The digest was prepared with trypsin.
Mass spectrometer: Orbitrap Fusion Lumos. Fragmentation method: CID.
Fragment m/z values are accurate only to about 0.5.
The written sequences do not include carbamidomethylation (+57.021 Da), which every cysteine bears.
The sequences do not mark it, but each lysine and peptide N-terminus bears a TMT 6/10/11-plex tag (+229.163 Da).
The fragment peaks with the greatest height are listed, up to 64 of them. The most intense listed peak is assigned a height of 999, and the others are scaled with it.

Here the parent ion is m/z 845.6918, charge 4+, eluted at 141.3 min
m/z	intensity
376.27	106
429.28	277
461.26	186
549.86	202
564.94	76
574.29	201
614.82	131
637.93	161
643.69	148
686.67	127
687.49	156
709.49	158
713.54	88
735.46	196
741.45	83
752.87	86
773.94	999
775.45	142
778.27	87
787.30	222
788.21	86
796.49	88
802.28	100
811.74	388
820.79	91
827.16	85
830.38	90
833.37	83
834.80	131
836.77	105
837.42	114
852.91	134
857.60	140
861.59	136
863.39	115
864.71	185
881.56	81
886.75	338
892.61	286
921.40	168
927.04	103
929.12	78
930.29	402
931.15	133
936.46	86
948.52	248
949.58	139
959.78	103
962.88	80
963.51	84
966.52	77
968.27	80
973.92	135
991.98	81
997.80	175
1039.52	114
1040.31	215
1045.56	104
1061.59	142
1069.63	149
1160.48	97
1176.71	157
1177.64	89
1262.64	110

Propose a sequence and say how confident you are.
RQVEDLQATFSSIHSFQDLSSSILAQSR
Match confidence: high, 99%

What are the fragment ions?
  429.28 b5^2+
  461.26 y4
  549.86 b7^2+
  574.29 y5
  687.49 y6
  709.49 b10^2+
  752.87 b11^2+
  773.94 b18^3+
  796.49 b12^2+
  811.74 b19^3+
  857.60 b5
  861.59 y8
  921.40 b14^2+
  948.52 y9
  949.58 y9 13C
  1061.59 y10
  1160.48 b18^2+
  1176.71 y11
  1177.64 y11 13C

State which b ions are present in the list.
b5, b7, b10, b11, b12, b14, b18 and b19.

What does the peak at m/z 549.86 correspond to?
The ion observed at m/z 549.86 is b7^2+. It represents the first 7 residues (RQVEDLQ), charge 2+.

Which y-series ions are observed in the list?
y4, y5, y6, y8, y9, y10 and y11.